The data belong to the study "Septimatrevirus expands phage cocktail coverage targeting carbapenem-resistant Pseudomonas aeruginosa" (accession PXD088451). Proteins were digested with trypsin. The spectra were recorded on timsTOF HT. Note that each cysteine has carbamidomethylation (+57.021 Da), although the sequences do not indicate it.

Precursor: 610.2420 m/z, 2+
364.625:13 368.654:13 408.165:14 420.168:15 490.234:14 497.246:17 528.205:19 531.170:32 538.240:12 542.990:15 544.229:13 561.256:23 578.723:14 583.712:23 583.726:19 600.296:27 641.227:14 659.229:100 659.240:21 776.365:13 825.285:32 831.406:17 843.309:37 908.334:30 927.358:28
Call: DM[Oxidation]HMQPSTQE (confidence 0.50); DMHM[Oxidation]QPSTQE (confidence 0.40)
Positional isomers that this scan does not fully resolve.
Fragment annotation, assuming the first: 528.205: b9-NH3²⁺ | 531.170: b4 | 544.229: y5-NH3 | 561.256: y5 | 641.227: b5-H2O | 659.229: b5 | 843.309: b7